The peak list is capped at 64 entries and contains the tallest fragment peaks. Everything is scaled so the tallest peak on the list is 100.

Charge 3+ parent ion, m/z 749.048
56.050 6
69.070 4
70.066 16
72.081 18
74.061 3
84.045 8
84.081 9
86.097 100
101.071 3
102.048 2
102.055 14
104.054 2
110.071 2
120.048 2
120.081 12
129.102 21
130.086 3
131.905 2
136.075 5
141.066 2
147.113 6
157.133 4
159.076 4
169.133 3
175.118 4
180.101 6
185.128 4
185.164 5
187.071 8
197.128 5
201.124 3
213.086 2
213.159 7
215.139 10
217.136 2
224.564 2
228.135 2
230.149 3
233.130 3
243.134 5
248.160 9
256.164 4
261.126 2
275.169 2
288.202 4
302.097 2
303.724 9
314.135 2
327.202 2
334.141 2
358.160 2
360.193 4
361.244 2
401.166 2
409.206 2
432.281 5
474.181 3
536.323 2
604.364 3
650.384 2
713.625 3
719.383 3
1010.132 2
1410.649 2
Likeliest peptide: KPPVDLFGEIEDADDTAAITK - strong, 90%
Modifications: none; Share of listed intensity explained: 73%; Bonds covered: 6 of 20; Precursor neutral mass: 2244.122 Da; Stretches of unproven order: K1-L6, F7-D15, T16-A17
Marked peaks: y1 = 147.113, y1^2 = 74.061, y2 = 248.160, y3 = 361.244, y4 = 432.281, y6 = 604.364, b6 = 650.384, y1-H2O = 129.102, y1-NH3 = 130.086, y2-H2O = 230.149, internal AI-CO = 157.133, internal GE-CO = 159.076, internal PV-CO = 169.133, internal AI = 185.128, internal GE = 187.071, internal PV = 197.128, internal IT = 215.139, internal EI = 243.134, internal AAI = 256.164, internal DAD = 302.097, internal FGE = 334.141, internal IED = 358.160, internal PPVD = 409.206, Imm-P = 70.066, Imm-V = 72.081, Imm-E-H2O = 84.045, Imm-K-NH3 = 84.081, Imm-L/I = 86.097, Imm-E = 102.055, Imm-F = 120.081

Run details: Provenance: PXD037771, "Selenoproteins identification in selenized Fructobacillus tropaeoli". The sample analysed here came from Fructobacillus tropaeoli. Experimental condition: strain: CRL 2034; material: cell-free extract; medium: MRSf; time: 24 h growth; extract: size-exclusion chromatography selenium peak fraction, trypsin digest. Protease for the digest: trypsin. Instrument: Q Exactive HF (fragmentation by HCD).